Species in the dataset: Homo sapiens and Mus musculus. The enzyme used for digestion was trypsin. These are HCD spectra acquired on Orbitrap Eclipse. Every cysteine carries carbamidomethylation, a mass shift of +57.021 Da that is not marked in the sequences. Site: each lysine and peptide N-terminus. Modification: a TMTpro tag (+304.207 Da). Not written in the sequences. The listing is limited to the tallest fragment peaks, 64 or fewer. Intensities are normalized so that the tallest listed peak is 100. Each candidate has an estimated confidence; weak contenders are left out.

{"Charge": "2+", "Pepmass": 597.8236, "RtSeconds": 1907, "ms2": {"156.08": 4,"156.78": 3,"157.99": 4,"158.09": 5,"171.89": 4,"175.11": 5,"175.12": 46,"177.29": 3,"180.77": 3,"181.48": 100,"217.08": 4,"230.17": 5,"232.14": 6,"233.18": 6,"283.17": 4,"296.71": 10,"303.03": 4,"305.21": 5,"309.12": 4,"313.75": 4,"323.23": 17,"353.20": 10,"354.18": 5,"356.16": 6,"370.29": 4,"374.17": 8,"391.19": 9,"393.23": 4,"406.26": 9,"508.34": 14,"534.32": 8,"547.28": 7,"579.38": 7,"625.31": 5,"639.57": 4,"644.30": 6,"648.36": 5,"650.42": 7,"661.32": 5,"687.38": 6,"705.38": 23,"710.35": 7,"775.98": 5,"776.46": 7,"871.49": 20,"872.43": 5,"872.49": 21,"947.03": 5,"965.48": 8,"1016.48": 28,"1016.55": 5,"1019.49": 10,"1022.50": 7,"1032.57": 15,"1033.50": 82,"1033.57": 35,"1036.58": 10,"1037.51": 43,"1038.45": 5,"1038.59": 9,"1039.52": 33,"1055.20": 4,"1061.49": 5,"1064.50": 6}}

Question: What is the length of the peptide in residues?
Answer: A total of 8 residues.

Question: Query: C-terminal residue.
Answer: R, arginine.

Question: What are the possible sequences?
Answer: TQNGVSER
How sure: 98%

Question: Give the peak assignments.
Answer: 158.09 y(1)-NH3, 175.12 y(1), 305.21 cleaved tag, 374.17 y(3)-NH3, 391.19 y(3), 406.26 b(1), 534.32 b(2), 547.28 y(5), 644.30 y(6)-NH3, 648.36 b(3), 661.32 y(6), 687.38 b(4)-H2O, 705.38 b(4)

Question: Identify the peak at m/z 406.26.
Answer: The peak at m/z 406.26 is the ion b(1), which here means the first residue (T), charge 1+.

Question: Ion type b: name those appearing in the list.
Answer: b1, b2, b3 and b4.